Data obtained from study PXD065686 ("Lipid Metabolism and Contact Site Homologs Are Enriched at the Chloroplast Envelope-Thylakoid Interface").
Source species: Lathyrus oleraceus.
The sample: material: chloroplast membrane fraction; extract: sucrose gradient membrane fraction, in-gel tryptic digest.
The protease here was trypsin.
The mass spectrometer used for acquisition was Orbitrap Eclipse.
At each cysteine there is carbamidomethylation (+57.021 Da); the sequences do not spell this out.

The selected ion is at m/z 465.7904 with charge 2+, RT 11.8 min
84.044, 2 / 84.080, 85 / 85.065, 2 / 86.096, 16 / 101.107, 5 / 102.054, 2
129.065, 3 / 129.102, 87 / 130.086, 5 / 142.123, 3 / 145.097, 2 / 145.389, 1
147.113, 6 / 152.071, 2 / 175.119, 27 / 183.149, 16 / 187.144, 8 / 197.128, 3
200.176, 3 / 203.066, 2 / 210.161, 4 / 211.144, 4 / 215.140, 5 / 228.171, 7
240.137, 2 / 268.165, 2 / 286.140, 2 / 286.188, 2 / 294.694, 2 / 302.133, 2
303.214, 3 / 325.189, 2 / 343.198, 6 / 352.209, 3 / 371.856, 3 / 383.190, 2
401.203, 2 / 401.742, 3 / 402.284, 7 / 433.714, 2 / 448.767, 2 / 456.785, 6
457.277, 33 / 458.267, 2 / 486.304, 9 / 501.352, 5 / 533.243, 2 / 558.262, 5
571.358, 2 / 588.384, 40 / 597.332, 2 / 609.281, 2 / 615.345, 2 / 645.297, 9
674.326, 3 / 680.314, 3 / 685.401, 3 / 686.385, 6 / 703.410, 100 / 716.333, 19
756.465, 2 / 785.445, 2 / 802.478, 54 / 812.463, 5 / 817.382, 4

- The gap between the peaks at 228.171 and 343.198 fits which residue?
  A gap of 115.027 fits aspartate (D), residue mass 115.027.

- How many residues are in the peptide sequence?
  The peptide is 8 residues long.

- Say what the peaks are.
  84.080 imm. K-NH3; 101.107 a(1); 175.119 y(1); 200.176 a(2); 203.066 int(DS); 210.161 b(2)-H2O; 211.144 b(2)-NH3; 228.171 b(2); 286.188 y(2)-NH3; 294.694 y(5)(2+); 302.133 int(VDS); 303.214 y(2); 325.189 b(3)-H2O; 343.198 b(3); 352.209 y(6)(2+); 401.203 int(VDSV); 401.742 y(7)(2+); 402.284 y(3); 456.785 precursor-H2O(2+); 457.277 precursor-NH3(2+); 501.352 y(4); 571.358 y(5)-NH3; 588.384 y(5); 685.401 y(6)-H2O; 686.385 y(6)-NH3; 703.410 y(6); 756.465 b(7); 785.445 y(7)-NH3; 802.478 y(7)

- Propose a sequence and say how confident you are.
  KVDSVVKR
Assignment confidence: 0.99